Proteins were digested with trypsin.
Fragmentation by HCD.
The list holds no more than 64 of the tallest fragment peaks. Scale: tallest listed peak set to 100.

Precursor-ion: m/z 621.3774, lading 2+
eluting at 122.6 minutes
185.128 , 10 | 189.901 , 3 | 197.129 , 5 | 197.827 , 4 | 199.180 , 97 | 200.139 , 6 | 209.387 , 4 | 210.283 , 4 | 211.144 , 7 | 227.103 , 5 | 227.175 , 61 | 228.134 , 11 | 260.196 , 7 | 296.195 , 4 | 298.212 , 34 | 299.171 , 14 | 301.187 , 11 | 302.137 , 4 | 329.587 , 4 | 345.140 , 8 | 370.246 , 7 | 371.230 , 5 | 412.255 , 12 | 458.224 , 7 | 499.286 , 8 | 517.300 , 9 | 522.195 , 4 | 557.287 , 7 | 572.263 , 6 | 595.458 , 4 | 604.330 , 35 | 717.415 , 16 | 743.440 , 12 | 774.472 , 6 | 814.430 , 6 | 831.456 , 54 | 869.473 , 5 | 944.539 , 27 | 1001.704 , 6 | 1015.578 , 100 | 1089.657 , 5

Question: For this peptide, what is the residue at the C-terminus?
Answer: K = lysine.

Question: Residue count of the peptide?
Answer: A total of 11 residues.

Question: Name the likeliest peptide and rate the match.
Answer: {"IIALNISEQIK": 0.99}

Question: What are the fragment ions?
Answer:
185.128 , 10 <internal IA> | 189.901 , 3 <unknown> | 197.129 , 5 <unknown> | 197.827 , 4 <unknown> | 199.180 , 97 <a2> | 200.139 , 6 <internal LN-28> | 209.387 , 4 <unknown> | 210.283 , 4 <unknown> | 211.144 , 7 <unknown> | 227.103 , 5 <unknown> | 227.175 , 61 <b2> | 228.134 , 11 <internal LN> | 260.196 , 7 <y2> | 296.195 , 4 <unknown> | 298.212 , 34 <b3> | 299.171 , 14 <internal ALN> | 301.187 , 11 <unknown> | 302.137 , 4 <unknown> | 329.587 , 4 <unknown> | 345.140 , 8 <internal SEQ> | 370.246 , 7 <y3-18> | 371.230 , 5 <y3-17> | 412.255 , 12 <internal IALN> | 458.224 , 7 <internal ISEQ> | 499.286 , 8 <y4-18> | 517.300 , 9 <y4> | 522.195 , 4 <unknown> | 557.287 , 7 <unknown> | 572.263 , 6 <unknown> | 595.458 , 4 <unknown> | 604.330 , 35 <y5> | 717.415 , 16 <y6> | 743.440 , 12 <unknown> | 774.472 , 6 <unknown> | 814.430 , 6 <y7-17> | 831.456 , 54 <y7> | 869.473 , 5 <unknown> | 944.539 , 27 <y8> | 1001.704 , 6 <unknown> | 1015.578 , 100 <y9> | 1089.657 , 5 <unknown>

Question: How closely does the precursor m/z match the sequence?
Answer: The calculated value is m/z 621.3768, and the resulting error is +0.9 ppm.

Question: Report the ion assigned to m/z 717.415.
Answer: m/z 717.415 is labelled y6, which refers to the last 6 residues (ISEQIK), charge 1+.

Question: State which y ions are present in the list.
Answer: y2, y4, y5, y6, y7, y8 and y9.

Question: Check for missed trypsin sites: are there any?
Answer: None present.